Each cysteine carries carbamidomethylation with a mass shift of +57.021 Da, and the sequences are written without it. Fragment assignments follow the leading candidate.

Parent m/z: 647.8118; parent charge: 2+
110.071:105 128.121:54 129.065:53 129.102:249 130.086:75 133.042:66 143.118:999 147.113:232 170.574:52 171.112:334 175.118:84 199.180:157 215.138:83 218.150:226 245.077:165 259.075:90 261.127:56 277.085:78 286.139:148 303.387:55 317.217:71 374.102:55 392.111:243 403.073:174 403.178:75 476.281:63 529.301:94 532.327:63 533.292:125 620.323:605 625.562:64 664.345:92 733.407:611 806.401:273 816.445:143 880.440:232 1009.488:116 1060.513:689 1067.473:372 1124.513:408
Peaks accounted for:
- 147.113: y1
- 218.150: y2
- 317.217: y3
- 533.292: y5
- 620.323: y6
- 733.407: y7
- 880.440: y8
- 1009.488: y9
- 1124.513: y10
- 171.112: b2
- 286.139: b3
- 129.102: y1-18
- 130.086: y1-17
- 816.445: y8-64
- 1060.513: y10-64
- 143.118: a2
- 245.077: int. DE
- 259.075: int. EM[Oxidation]-18
- 261.127: int. M[Oxidation]L
- 277.085: int. EM[Oxidation]
- 374.102: int. DEM[Oxidation]-18
- 392.111: int. DEM[Oxidation]
- 403.178: int. SSEV
Peptide matches:
1. AVDEM[Oxidation]LSSEVAK | high, 99%
PTMs: oxidation on M5
Calculated mass: 1293.6122 Da
Precursor mass error: -2.5 ppm
Intensity explained: 76%
Bonds covered: 9 of 11
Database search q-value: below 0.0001
From protein: Eh domain containing/past-1-related (A0A3Q0KGY0)
Location: 379-390
Measured neutral mass: 1293.609 Da

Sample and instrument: Sample from Schistosoma mansoni. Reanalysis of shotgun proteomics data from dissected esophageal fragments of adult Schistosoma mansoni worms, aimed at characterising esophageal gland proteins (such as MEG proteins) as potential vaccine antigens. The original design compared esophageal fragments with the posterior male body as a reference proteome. Experimental condition: material: esophageal fragment of adult worm; time: adult, 45 days after mouse infection. Proteins were proteolysed with trypsin. Acquisition instrument: Q Exactive HF.